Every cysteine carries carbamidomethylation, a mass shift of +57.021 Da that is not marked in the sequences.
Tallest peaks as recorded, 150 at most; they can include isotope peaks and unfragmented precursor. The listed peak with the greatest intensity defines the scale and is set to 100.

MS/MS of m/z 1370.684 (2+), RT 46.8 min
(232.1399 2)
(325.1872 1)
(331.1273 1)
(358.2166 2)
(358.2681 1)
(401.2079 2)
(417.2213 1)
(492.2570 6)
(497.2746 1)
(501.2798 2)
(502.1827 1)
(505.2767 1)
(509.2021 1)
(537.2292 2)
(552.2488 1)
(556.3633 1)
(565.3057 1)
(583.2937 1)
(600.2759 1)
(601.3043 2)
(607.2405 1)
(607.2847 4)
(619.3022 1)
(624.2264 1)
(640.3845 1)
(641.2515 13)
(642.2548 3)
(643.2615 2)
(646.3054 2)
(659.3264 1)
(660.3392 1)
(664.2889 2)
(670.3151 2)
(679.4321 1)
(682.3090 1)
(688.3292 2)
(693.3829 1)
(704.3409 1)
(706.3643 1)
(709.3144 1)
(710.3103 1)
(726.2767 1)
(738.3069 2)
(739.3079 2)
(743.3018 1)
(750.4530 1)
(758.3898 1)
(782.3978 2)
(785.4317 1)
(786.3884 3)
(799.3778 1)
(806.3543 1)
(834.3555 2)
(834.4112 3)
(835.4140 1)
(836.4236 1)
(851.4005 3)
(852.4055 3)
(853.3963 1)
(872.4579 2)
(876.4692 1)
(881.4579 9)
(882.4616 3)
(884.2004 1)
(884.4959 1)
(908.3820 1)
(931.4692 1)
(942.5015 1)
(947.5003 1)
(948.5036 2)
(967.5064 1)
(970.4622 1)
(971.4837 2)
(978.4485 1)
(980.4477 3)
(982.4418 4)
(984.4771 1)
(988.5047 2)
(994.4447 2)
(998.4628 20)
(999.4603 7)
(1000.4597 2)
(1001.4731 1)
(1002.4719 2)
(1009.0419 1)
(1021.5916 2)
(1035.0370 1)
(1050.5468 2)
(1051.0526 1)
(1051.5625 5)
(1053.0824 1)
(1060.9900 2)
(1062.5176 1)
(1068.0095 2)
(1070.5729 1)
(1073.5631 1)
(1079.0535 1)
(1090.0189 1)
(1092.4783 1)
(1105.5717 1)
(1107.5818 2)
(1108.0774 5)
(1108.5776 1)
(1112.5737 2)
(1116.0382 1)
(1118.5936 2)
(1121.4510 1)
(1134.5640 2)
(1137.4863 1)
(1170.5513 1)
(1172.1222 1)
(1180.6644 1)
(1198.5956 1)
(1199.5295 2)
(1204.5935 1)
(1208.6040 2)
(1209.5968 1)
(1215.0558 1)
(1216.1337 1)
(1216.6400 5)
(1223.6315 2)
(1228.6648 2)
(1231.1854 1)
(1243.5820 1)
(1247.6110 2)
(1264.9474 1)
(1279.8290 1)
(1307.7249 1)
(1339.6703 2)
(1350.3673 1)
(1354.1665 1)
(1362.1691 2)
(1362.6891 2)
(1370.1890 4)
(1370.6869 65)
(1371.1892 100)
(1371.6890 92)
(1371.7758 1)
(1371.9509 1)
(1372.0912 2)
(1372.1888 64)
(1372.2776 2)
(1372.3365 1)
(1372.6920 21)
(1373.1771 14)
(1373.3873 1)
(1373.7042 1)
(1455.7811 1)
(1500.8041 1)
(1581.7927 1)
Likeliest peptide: FYSENPLFPIANTIADINIDM(ox)IGR
Probability: 99%
Intensity explained: 58%; Bond coverage: 13 of 23; Measured neutral mass: 2739.353 Da
Fragment annotation: 232.14: y2 | 492.26: y4 | 607.28: y5 | 834.41: y7 | 947.50: y8 | 1062.52: y9 | 1050.55: y19++ | 1107.58: y20++ | 1172.12: y21++ | 641.25: b5 | 738.31: b6 | 851.40: b7 | 998.46: b8 | 1208.60: b10 | 758.39: y14-NH3++ | 509.20: b4-H2O | 624.23: b5-NH3 | 834.36: b7-NH3 | 980.45: b8-H2O | 710.31: a6 | 970.46: a8 | 1362.17: parent-NH3++ | 1370.69: parent++ | 325.19: internal-NPL | 642.25: b5 13C | 643.26: b5 13C2 | 739.31: b6 13C | 835.41: y7 13C | 999.46: b8 13C | 1000.46: b8 13C2 | 1051.05: y19++ 13C | 1108.08: y20++ 13C | 1108.58: y20++ 13C2 | 1209.60: b10 13C | 1371.19: parent++ 13C | 1371.69: parent++ 13C2

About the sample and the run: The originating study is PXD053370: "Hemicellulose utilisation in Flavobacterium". The sample under study is from Flavobacterium sp. F52. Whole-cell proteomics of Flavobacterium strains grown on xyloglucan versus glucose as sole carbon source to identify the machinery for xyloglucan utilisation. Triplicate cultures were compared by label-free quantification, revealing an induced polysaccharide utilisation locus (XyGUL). Sample conditions: strain: DSM2064 (UW101); material: whole cells; medium: minimal A medium with glucose. enzyme=trypsin. The measurements were made on Orbitrap Fusion.